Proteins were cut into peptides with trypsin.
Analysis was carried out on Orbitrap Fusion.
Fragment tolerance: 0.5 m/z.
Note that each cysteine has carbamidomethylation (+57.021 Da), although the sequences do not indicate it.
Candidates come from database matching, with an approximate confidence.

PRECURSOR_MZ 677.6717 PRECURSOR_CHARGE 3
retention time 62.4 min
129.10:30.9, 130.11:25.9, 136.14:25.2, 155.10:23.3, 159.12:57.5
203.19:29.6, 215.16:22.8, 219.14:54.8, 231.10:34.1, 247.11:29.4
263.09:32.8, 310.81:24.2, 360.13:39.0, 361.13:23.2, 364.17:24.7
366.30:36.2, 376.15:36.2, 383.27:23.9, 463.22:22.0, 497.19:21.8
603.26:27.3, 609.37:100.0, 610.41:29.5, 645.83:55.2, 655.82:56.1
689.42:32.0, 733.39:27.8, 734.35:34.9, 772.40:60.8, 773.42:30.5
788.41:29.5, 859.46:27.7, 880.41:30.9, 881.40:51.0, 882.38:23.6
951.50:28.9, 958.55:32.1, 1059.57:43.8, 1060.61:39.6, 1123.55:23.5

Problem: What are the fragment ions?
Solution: y1-H2O = 129.10, Imm-Y = 136.14, Imm-W = 159.12, a2 = 219.14, b2 = 247.11, b3 = 376.15, y3 = 383.27, b5 = 603.26, y5 = 609.37, y5 iso1 = 610.41, y6 = 772.40, y6 iso1 = 773.42, b7 = 859.46, y7 = 958.55, y8 = 1059.57

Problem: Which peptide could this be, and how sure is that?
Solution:
1. M(ox)VELNQQITWYPEHVK, probability 99%